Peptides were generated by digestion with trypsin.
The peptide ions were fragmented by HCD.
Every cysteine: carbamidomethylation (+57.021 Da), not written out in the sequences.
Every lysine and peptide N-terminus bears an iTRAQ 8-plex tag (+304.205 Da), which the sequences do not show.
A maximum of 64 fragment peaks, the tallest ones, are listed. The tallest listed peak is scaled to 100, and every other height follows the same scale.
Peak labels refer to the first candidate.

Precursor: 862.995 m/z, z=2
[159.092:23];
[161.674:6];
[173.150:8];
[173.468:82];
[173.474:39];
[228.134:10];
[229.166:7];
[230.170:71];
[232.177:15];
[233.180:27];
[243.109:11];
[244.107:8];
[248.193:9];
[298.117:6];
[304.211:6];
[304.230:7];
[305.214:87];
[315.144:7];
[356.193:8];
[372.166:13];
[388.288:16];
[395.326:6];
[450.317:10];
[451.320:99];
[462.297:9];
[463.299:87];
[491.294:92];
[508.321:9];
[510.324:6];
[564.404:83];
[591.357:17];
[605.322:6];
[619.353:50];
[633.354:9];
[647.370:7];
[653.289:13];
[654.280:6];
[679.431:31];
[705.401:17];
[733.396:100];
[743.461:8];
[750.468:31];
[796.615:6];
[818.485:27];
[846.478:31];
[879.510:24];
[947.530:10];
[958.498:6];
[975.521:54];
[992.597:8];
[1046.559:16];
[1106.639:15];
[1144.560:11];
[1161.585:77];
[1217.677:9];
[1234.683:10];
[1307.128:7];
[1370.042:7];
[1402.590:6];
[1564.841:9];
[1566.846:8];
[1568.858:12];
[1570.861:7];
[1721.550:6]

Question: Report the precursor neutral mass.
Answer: A neutral mass of 1723.975 Da follows from (m/z − 1.00728) × 2.

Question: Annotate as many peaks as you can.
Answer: 159.09 (W immonium), 228.13 (NL internal), 243.11 (QN internal), 305.21 (intact tag), 356.19 (QNL internal), 451.32 (y1), 463.30 (a1), 491.29 (b1), 564.40 (y2), 591.36 (a2), 619.35 (b2), 679.43 (y3), 705.40 (a3), 733.40 (b3), 750.47 (y4), 818.49 (a4), 846.48 (b4), 879.51 (y5), 947.53 (a5), 958.50 (b5-NH3), 975.52 (b5), 992.60 (y6), 1046.56 (b6), 1106.64 (y7), 1144.56 (b7-NH3), 1161.59 (b7), 1217.68 (y8-NH3)

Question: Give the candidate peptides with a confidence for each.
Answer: WQNLEADIK
Estimated confidence: 0.99
Next best: none in contention

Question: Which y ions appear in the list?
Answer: y1, y2, y3, y4, y5, y6 and y7.